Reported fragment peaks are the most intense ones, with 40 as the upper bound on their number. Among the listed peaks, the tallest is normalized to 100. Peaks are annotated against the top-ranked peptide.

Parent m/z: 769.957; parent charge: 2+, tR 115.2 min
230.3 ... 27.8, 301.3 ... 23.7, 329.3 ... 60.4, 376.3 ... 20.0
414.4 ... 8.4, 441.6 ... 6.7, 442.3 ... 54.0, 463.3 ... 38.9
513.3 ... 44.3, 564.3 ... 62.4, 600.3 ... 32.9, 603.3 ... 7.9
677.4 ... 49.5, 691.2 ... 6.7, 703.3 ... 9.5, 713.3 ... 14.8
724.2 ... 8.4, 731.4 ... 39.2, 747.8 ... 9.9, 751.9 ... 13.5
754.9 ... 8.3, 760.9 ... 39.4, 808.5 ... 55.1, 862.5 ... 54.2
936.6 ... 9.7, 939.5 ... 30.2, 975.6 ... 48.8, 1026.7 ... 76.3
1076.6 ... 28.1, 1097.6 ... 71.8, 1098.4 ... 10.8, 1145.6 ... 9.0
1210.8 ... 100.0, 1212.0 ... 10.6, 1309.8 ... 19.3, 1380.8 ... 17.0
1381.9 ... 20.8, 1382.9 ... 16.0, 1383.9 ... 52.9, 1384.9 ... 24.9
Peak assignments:
376.3	y1
463.3	y2
564.3	y3
677.4	y4
808.5	y5
939.5	y6
1026.7	y7
1097.6	y8
1210.8	y9
329.3	b1
442.3	b2
513.3	b3
600.3	b4
731.4	b5
862.5	b6
975.6	b7
1076.6	b8
713.3	b5-H2O
1145.6	b9-H2O
301.3	a1
414.4	a2
760.9	precursor-H2O^2
Possible identities: {"[TMT6plex]-VIASMMLTSK[TMT6plex]": "almost certain, 99%"}
Mods: a TMT 6/10/11-plex tag on the N-terminus and a TMT 6/10/11-plex tag on K10; Molecular formula: C62[13C]8H125N13[15N]2O18S2; Calculated monoisotopic mass: 1537.8978 Da; Matched intensity: 77%; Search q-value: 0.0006; Protein's organism: Paratrimastix pyriformis; Measured neutral mass: 1537.899 Da; Peptide ends: one end was not made by the enzyme; Stretches of unproven order: none

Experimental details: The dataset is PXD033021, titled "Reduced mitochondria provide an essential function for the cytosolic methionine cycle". The sample material stems from Paratrimastix pyriformis. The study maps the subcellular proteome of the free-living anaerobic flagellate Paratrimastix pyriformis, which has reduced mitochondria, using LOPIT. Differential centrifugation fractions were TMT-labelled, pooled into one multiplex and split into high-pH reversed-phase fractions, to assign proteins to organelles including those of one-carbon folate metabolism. Protease used: trypsin. How were the spectra acquired? On Orbitrap Fusion, using CID. Fragment m/z values are accurate only to about 0.5.